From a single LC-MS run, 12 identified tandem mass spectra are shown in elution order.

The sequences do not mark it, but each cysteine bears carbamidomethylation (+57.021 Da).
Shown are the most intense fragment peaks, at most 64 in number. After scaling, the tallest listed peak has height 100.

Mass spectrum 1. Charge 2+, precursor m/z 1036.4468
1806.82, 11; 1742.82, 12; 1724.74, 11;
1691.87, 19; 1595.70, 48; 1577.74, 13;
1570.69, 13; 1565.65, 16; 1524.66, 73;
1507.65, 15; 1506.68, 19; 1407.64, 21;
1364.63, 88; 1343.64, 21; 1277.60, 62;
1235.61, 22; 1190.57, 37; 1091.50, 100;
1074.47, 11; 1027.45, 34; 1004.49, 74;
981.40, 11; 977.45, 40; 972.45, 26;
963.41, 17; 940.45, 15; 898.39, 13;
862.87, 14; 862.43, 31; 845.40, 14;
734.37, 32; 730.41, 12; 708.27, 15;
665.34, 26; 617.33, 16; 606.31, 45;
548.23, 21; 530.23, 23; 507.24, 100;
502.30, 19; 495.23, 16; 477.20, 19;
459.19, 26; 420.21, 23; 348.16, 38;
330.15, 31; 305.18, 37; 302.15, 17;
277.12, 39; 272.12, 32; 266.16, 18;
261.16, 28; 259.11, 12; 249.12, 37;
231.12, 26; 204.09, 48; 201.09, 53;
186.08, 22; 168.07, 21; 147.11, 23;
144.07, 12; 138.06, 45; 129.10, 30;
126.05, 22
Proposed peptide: EFAEACSSVNDQQVSDGTK, 99%
Calculated mass: 2070.8800 Da
Neutral mass: 2070.879 Da
Fragment annotation: 507.24 -> y5, 1091.50 -> y10, 1364.63 -> y13, 1524.66 -> y14, 1277.60 -> y12, 201.09 -> AE internal, 1595.70 -> y15, 606.31 -> y6, 977.45 -> y9, 277.12 -> b2, 348.16 -> b3, 1190.57 -> y11, 249.12 -> a2, 305.18 -> y3, 1027.45 -> precursor-H2O(2+), 272.12 -> AEA internal, 734.37 -> y7, 862.43 -> y8, 330.15 -> b3-H2O, 129.10 -> y1-H2O, 459.19 -> b4-H2O, 147.11 -> y1, 420.21 -> y4, 530.23 -> b5-H2O, 548.23 -> b5, 477.20 -> b4, 963.41 -> y18-NH3(2+), 1565.65 -> b14, 708.27 -> b6, 845.40 -> y8-NH3, 862.87 -> y16(2+), 898.39 -> y17(2+), 259.11 -> b2-H2O, 981.40 -> b9, 1724.74 -> y16, 1074.47 -> y10-NH3
Apparently also in the isolation window: KHNDAVSEM(+15.99)GEQLDQLNK, 2+, precursor 1036.50. Ions: 261.16 -> y2, 266.16 -> b2, 495.23 -> b4, 502.30 -> y4, 617.33 -> y5, 665.34 -> b6, 730.41 -> y6, 1407.64 -> y12, 1570.69 -> b14, 1577.74 -> y14, 1806.82 -> y16

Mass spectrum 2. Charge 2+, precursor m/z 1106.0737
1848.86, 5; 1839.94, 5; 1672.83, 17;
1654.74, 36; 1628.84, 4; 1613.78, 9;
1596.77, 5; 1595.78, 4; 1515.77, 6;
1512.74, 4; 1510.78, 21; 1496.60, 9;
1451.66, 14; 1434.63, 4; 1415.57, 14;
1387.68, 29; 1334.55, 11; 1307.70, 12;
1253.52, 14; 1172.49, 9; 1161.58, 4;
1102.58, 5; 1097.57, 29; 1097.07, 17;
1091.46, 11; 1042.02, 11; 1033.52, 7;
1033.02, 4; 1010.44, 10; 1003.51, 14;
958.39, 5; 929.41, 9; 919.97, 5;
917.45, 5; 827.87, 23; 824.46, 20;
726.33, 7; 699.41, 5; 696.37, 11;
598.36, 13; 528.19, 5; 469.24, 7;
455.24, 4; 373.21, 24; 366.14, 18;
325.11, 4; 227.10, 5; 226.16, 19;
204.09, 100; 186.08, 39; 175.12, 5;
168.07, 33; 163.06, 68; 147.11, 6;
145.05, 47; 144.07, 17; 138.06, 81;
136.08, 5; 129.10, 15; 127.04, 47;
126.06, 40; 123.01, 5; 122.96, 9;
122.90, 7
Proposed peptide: KPQDNLKPEGEFETPKPEK, 99%
Calculated mass: 2210.1219 Da
Neutral mass: 2210.133 Da
Fragment annotation: 1387.68 -> y12, 1097.57 -> precursor-H2O(2+) isotope, 373.21 -> y3, 824.46 -> b7, 226.16 -> b2, 1097.07 -> precursor-H2O(2+), 129.10 -> y1-H2O, 598.36 -> y5, 1042.02 -> y18(2+), 696.37 -> b6, 1613.78 -> b14, 469.24 -> b4, 1033.52 -> b18(2+) isotope, 1515.77 -> y13, 147.11 -> y1, 699.41 -> y6, 919.97 -> b16(2+), 1596.77 -> b14-H2O isotope, 1512.74 -> b13, 1595.78 -> b14-H2O, 1033.02 -> b18(2+), 1161.58 -> y10

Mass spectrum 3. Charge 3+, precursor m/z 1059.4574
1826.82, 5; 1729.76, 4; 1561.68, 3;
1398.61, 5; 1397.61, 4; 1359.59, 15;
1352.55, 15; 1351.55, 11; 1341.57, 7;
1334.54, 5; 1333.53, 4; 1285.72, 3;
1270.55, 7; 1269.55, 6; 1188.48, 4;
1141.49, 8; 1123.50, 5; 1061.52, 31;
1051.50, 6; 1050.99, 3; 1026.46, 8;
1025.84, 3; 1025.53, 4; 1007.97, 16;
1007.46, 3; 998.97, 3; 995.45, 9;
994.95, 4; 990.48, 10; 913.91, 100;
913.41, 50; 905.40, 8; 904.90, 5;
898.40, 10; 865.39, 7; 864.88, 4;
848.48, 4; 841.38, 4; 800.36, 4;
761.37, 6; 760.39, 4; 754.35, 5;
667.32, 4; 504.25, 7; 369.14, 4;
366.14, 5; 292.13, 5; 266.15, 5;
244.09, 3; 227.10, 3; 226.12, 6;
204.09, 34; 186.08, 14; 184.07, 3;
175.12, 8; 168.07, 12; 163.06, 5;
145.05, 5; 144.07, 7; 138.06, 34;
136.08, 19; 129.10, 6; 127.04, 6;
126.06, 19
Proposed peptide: SSSADYSAYQQYPPAYQQDQGSSYGGGASR, 90%
Calculated mass: 3175.3391 Da
Protein: RRM domain-containing protein (100127018, A0A8R2HPR6)
Species: Bombyx mori
Neutral mass: 3175.350 Da
Fragment annotation: 913.91 -> y18(2+) isotope, 913.41 -> y18(2+), 136.08 -> Imm-Y, 1352.55 -> b12 isotope, 1351.55 -> b12, 898.40 -> y10, 1026.46 -> y11, 1141.49 -> y12, 175.12 -> y1, 905.40 -> y18-NH3(2+) isotope, 504.25 -> y6, 865.39 -> y17(2+) isotope, 1270.55 -> y13 isotope, 1269.55 -> y13, 754.35 -> y8, 1334.54 -> b12-H2O isotope, 904.90 -> y18-NH3(2+), 1398.61 -> y14 isotope, 266.15 -> PPA internal, 1188.48 -> b11, 667.32 -> y7, 1397.61 -> y14, 841.38 -> y9, 1333.53 -> b12-H2O, 864.88 -> y17(2+), 994.95 -> y19(2+), 244.09 -> b3-H2O

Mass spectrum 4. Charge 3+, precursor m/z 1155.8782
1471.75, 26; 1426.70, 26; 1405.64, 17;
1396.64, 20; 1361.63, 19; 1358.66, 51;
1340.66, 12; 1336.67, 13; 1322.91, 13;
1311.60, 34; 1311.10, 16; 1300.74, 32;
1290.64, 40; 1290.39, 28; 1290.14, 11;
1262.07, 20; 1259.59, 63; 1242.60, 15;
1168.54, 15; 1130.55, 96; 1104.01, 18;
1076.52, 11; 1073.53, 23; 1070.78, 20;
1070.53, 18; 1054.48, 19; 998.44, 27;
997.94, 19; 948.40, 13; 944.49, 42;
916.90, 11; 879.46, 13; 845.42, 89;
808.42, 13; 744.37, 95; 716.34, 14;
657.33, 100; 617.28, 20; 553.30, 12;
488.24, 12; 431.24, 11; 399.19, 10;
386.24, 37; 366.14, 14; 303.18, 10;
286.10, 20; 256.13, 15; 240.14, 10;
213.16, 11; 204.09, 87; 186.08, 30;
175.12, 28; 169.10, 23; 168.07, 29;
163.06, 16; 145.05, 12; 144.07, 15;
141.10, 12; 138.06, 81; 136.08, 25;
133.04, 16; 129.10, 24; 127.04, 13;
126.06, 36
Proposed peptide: YTCVATNVHGTDETSCVVIVEGEVTSPEQQR, 90%
Calculated mass: 3464.5824 Da
Neutral mass: 3464.613 Da
Fragment annotation: 657.33 -> y5, 1130.55 -> y10, 744.37 -> y6, 845.42 -> y7, 1259.59 -> y11, 1358.66 -> y12, 944.49 -> y8, 1311.60 -> b24(2+) isotope, 175.12 -> y1, 998.44 -> b18(2+) isotope, 1471.75 -> y13, 136.08 -> Imm-Y, 1073.53 -> y9, 1396.64 -> b26-NH3(2+), 997.94 -> b18(2+), 1361.63 -> b25(2+), 1054.48 -> b19(2+), 1104.01 -> b20(2+), 133.04 -> Imm-C(cam), 1311.10 -> b24(2+), 1168.54 -> b21(2+), 948.40 -> b17(2+), 1340.66 -> y12-H2O, 431.24 -> y3, 213.16 -> VI internal, 303.18 -> y2

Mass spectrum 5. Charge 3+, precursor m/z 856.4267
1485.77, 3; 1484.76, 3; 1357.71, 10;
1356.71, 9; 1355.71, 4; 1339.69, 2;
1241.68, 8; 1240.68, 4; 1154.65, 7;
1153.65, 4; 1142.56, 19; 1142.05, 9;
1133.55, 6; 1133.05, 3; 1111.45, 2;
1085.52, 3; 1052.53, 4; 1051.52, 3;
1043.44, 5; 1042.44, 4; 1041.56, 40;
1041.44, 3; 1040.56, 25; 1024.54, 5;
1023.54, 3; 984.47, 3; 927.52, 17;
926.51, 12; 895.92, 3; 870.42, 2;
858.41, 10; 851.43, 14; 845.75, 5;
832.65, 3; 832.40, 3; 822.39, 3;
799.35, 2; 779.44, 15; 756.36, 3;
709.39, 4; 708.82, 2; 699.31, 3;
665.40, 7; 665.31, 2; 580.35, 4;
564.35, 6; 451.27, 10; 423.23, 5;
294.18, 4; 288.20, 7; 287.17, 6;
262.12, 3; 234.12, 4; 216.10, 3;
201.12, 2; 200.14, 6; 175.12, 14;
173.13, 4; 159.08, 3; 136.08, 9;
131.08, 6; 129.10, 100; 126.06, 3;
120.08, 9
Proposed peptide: SAKPPVECNTQDSINFNTLYLR, 99%
Calculated mass: 2566.2486 Da
Protein: Protein sleepless (A0A8R1WQX7)
Species: Bombyx mori
Neutral mass: 2566.258 Da
Fragment annotation: 1040.56 -> y8, 779.44 -> y6, 175.12 -> y1, 926.51 -> y7, 451.27 -> y3, 120.08 -> Imm-F, 136.08 -> Imm-Y, 288.20 -> y2, 665.40 -> y5, 287.17 -> b3, 131.08 -> a2, 564.35 -> y4, 423.23 -> PPVE internal, 294.18 -> PPV internal, 1355.71 -> y11, 580.35 -> b6, 1240.68 -> y10, 709.39 -> b7, 1153.65 -> y9, 159.08 -> b2, 699.31 -> b13-NH3(2+)

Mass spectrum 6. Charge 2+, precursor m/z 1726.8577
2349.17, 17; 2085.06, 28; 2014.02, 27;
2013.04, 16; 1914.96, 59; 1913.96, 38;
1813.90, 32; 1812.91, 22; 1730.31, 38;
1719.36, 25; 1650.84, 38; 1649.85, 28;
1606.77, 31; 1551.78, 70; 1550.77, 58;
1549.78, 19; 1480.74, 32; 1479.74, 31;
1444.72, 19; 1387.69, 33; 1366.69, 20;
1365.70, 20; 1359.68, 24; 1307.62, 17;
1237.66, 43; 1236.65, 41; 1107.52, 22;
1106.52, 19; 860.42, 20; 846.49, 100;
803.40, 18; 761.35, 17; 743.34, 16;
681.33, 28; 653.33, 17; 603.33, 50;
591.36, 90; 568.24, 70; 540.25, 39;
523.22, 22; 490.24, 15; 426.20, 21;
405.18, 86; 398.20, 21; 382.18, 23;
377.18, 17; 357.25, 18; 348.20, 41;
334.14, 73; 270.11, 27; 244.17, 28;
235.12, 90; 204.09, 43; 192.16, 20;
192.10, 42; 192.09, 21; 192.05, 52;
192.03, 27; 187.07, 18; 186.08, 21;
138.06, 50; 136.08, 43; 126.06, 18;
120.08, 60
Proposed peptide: GEFAYIGPDGVTYAVTYVANEGGFQPSAPHIPK, 90%
Calculated mass: 3451.6725 Da
Protein: LCP18 (692371, O96052)
Species: Bombyx mori
Neutral mass: 3451.701 Da
Fragment annotation: 846.49 -> y8, 591.36 -> y5, 405.18 -> b4, 334.14 -> b3, 568.24 -> b5, 1551.78 -> y30-NH3(2+), 120.08 -> Imm-F, 603.33 -> PSAPHI internal, 136.08 -> Imm-Y, 348.20 -> PHI internal, 540.25 -> a5, 681.33 -> b6, 244.17 -> y2, 270.11 -> GPD internal, 382.18 -> FAY internal, 1107.52 -> b11 isotope, 1549.78 -> y15, 1106.52 -> b11, 357.25 -> y3, 187.07 -> b2, 377.18 -> a4, 653.33 -> a6

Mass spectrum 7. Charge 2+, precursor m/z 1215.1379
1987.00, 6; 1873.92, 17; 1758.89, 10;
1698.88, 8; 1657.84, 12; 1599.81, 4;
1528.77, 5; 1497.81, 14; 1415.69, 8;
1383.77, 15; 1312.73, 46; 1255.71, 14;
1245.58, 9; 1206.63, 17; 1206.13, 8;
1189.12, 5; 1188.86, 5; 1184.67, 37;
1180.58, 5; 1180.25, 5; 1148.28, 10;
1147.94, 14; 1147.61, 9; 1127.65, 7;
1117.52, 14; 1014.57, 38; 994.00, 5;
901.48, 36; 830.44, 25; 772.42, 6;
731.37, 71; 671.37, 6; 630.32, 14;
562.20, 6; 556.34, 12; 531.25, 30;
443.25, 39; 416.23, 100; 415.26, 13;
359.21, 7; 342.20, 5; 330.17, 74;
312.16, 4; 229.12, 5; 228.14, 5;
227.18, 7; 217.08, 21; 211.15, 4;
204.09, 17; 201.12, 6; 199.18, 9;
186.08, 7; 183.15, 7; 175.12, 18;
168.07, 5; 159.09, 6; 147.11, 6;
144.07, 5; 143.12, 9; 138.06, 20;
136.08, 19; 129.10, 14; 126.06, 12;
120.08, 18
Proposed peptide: TDLIIDTCNAGAGILAVTVDGPSR, 99%
Calculated mass: 2428.2268 Da
Neutral mass: 2428.261 Da
Fragment annotation: 416.23 -> y4, 330.17 -> b3, 731.37 -> y7, 1312.73 -> y14, 443.25 -> b4, 1014.57 -> y10, 1184.67 -> y12, 901.48 -> y9, 531.25 -> y5, 830.44 -> y8, 217.08 -> b2, 175.12 -> y1, 1873.92 -> y19, 1206.63 -> precursor-H2O(2+) isotope, 1383.77 -> y15, 630.32 -> y6, 1117.52 -> b10, 1255.71 -> y13, 1497.81 -> y16, 415.26 -> a4, 556.34 -> b5, 1657.84 -> y17, 1758.89 -> y18, 199.18 -> LI-CO internal, 1245.58 -> b12, 1206.13 -> precursor-H2O(2+), 1415.69 -> b14, 1698.88 -> b17, 227.18 -> LI internal, 359.21 -> y3, 1127.65 -> y11, 772.42 -> b7, 671.37 -> b6, 1987.00 -> y20, 201.12 -> VT internal, 342.20 -> DLI internal, 1528.77 -> b15, 994.00 -> y20(2+), 229.12 -> DL internal, 312.16 -> b3-H2O, 1599.81 -> b16

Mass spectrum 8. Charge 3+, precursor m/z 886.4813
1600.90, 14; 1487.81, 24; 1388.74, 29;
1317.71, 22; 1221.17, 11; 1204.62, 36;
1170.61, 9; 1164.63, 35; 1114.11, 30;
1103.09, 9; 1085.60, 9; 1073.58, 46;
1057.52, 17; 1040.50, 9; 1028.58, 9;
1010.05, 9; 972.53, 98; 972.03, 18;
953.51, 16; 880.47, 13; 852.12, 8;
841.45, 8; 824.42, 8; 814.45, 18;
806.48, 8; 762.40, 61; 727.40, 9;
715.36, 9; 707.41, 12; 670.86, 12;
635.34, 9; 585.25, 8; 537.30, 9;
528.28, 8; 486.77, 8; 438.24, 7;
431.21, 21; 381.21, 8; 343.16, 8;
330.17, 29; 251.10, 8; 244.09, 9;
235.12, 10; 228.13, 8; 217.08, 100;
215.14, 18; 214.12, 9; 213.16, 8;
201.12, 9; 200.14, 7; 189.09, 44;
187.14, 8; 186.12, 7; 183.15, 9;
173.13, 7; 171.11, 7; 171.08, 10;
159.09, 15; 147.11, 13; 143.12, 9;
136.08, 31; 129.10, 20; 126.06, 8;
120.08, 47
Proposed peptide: SELTGNLENVIVALMTPLPHFYAK, 99%
Calculated mass: 2656.3935 Da
Neutral mass: 2656.422 Da
Fragment annotation: 217.08 -> b2, 972.53 -> y8, 762.40 -> y6, 120.08 -> Imm-F, 1073.58 -> y9, 189.09 -> a2, 1204.62 -> y10, 1164.63 -> y21(2+), 136.08 -> Imm-Y, 1114.11 -> y20(2+), 1388.74 -> y12, 330.17 -> b3, 1487.81 -> y13, 1317.71 -> y11, 431.21 -> b4, 129.10 -> y1-H2O, 814.45 -> y22(3+), 215.14 -> LT internal, 972.03 -> y17(2+), 1057.52 -> b10, 1600.90 -> y14, 880.47 -> precursor-H2O(3+), 147.11 -> y1, 1221.17 -> y22(2+), 235.12 -> PH internal, 1028.58 -> y18(2+), 1170.61 -> b11, 201.12 -> y2-NH3, 715.36 -> b7, 143.12 -> VA-CO internal, 214.12 -> NV internal, 1085.60 -> y19(2+), 244.09 -> EN internal, 1040.50 -> b10-NH3, 537.30 -> y9(2+), 528.28 -> y4, 187.14 -> LT-CO internal, 381.21 -> y3, 486.77 -> y8(2+), 585.25 -> b6-NH3, 343.16 -> ENV internal, 228.13 -> NL internal, 213.16 -> VI internal, 200.14 -> y2-H2O, 171.11 -> VA internal, 186.12 -> NV-CO internal

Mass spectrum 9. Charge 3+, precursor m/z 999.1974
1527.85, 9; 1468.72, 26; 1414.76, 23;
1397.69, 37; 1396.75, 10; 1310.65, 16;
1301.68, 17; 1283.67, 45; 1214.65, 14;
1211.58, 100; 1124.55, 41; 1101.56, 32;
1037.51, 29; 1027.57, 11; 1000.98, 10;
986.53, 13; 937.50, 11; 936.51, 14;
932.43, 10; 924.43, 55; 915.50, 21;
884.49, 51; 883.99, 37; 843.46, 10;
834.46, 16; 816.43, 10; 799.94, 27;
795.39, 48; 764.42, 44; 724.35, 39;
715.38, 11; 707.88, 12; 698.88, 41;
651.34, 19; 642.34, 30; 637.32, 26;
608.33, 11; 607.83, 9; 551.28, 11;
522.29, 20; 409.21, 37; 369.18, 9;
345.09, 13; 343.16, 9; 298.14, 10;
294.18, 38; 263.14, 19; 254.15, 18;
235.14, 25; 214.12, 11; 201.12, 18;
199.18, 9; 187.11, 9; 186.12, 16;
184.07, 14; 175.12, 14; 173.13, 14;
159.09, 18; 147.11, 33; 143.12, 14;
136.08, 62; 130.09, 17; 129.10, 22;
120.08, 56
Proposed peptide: YVAGPNLTVADLSLIASVSSLEASDIDFK, 99%
Calculated mass: 2994.5437 Da
Protein: Glutathione S-transferase delta (GST delta, Q60GK5)
Species: Bombyx mori
Neutral mass: 2994.570 Da
Fragment annotation: 1211.58 -> y11, 136.08 -> Imm-Y, 120.08 -> Imm-F, 924.43 -> y8, 795.39 -> y7, 1283.67 -> b13-H2O, 1124.55 -> y10, 724.35 -> y6, 294.18 -> y2, 409.21 -> y3, 1397.69 -> y13, 147.11 -> y1, 1101.56 -> b11, 1037.51 -> y9, 1468.72 -> y14, 637.32 -> y5, 235.14 -> a2, 1414.76 -> b14, 129.10 -> y1-H2O, 915.50 -> b9, 522.29 -> y4, 263.14 -> b2, 201.12 -> TV internal, 1301.68 -> b13, 130.09 -> y1-NH3, 1310.65 -> y12, 1214.65 -> b12, 173.13 -> TV-CO internal, 986.53 -> b10, 715.38 -> b7, 1396.75 -> b14-H2O, 816.43 -> b8, 187.11 -> SV internal, 1527.85 -> b15

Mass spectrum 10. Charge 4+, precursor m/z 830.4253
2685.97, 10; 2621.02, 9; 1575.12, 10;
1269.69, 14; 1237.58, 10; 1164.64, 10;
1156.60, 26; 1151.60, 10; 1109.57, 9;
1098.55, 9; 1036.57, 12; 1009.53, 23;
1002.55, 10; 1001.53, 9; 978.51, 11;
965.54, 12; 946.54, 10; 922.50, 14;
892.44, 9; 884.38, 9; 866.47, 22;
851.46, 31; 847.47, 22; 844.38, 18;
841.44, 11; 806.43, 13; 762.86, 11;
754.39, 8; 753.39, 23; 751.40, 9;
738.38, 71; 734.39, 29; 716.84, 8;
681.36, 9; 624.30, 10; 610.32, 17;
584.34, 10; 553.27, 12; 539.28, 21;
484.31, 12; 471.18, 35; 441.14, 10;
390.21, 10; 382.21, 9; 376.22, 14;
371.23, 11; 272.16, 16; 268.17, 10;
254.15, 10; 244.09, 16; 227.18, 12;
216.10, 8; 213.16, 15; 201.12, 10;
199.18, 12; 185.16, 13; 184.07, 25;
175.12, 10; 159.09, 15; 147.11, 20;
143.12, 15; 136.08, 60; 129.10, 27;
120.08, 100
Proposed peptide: (+42.01)-AENNPIYGPFFGVMGAASAIIFSALGAAYGTAK, 90%
Calculated mass: 3317.6431 Da
Protein: V-type proton ATPase proteolipid subunit (VATPc, Q1HQ99)
Species: Bombyx mori
Neutral mass: 3317.672 Da
Fragment annotation: 120.08 -> Imm-F, 738.38 -> y8, 136.08 -> Imm-Y, 471.18 -> b4, 851.46 -> y9, 129.10 -> y1-H2O, 1156.60 -> y12, 1009.53 -> y11, 539.28 -> y5, 147.11 -> y1, 844.38 -> b7, 610.32 -> y6, 272.16 -> SAI internal, 244.09 -> EN internal, 1269.69 -> y13, 376.22 -> y4, 922.50 -> y10, 227.18 -> II internal, 199.18 -> II-CO internal, 254.15 -> SAI-H2O internal, 201.12 -> y2-NH3, 681.36 -> y7, 884.38 -> b8-NH3, 216.10 -> EN-CO internal

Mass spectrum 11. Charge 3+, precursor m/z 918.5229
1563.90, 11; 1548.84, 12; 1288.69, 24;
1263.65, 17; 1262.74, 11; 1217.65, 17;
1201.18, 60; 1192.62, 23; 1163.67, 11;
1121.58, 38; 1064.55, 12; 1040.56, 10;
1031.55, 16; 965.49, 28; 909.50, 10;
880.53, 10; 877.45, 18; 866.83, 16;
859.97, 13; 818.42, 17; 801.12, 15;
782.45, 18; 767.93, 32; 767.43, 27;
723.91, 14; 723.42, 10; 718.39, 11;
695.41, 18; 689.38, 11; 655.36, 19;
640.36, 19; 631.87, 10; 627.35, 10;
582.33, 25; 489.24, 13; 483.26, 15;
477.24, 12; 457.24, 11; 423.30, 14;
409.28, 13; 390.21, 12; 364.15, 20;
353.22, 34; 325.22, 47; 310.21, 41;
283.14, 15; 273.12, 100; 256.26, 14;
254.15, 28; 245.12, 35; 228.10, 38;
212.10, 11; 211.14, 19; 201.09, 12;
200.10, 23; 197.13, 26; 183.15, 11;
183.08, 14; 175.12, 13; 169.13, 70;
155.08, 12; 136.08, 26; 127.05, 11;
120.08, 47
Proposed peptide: AEYIVLLTTILFLAAGVFYGLYFR, 90%
Calculated mass: 2752.5244 Da
Neutral mass: 2752.547 Da
Fragment annotation: 120.08 -> Imm-F, 1121.58 -> y9, 965.49 -> y7, 136.08 -> Imm-Y, 200.10 -> AAG internal, 1192.62 -> y10, 364.15 -> b3, 655.36 -> y5, 818.42 -> y6, 1263.65 -> y11, 183.08 -> b2-H2O, 175.12 -> y1, 1064.55 -> y8, 477.24 -> b4, 201.09 -> b2, 689.38 -> b6

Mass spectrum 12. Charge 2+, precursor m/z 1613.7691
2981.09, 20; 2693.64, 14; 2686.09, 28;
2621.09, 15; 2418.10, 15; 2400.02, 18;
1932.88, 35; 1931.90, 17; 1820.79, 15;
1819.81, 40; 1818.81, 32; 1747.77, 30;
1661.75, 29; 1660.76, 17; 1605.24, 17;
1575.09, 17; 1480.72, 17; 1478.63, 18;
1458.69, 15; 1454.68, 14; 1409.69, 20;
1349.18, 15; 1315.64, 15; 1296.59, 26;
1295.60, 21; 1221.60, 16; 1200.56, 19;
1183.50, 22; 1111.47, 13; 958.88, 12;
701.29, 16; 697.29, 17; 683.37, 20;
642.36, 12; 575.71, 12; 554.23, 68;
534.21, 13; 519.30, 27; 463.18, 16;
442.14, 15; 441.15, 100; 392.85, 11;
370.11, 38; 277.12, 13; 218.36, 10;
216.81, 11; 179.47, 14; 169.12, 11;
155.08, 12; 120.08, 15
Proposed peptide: IYDFEAAWDAILASSDSGFLNEEYCIVK, 90%
Calculated mass: 3225.4852 Da
Protein: Fibroin light chain (Q7JYG3)
Species: Bombyx mori
Neutral mass: 3225.524 Da
Fragment annotation: 1819.81 -> y16 isotope, 1818.81 -> y16, 1747.77 -> y15, 1661.75 -> y14 isotope, 519.30 -> y4, 1296.59 -> b11 isotope, 1295.60 -> b11, 1200.56 -> y21-NH3(2+), 1931.90 -> y17, 1605.24 -> precursor-NH3(2+), 1660.76 -> y14, 463.18 -> DFEA internal, 120.08 -> Imm-F, 1458.69 -> y12, 1111.47 -> b9

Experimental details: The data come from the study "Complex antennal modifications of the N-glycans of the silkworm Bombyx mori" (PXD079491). The sample originates from Bombyx mori. Sample conditions: extract: HILIC glycopeptide enrichment, trypsin in-solution digest. The proteins were cleaved with trypsin. Mass spectrometer: Q Exactive HF. Fragmentation method: HCD.